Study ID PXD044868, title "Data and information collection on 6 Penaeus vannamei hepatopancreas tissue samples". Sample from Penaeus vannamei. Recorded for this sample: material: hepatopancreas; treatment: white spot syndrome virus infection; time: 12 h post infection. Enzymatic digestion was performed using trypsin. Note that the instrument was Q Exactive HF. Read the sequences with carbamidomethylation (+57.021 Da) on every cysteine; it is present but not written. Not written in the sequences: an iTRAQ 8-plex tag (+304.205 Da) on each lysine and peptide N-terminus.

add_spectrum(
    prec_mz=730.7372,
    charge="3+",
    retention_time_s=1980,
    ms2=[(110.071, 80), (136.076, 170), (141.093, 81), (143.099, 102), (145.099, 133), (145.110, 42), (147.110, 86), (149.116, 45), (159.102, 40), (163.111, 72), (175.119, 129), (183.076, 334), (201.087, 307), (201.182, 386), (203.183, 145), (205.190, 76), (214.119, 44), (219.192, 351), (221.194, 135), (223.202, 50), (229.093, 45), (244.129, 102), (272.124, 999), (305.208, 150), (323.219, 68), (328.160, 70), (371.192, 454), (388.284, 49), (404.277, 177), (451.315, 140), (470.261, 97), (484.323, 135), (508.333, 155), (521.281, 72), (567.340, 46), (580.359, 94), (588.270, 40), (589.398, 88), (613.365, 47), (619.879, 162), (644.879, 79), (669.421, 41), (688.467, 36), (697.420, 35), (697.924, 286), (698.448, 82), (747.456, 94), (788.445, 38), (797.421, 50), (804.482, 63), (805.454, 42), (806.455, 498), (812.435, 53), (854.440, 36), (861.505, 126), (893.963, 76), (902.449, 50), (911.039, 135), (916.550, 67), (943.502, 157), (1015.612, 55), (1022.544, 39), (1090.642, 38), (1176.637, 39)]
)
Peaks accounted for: 136.076 immonium Y | 175.119 y1 | 404.277 b1 | 484.323 y4 | 567.340 b2 | 580.359 y7^2 | 613.365 y5 | 644.879 y8^2 | 812.435 y11^2 | 893.963 y12^2 | 902.449 b5
Sequences that fit:
1. VYGYDENKEPIVR: probable
Monoisotopic mass: 2189.1942 Da; Matched intensity: 13%; Bonds covered: 7 of 12; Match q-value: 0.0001; Termini: one end was not made by the enzyme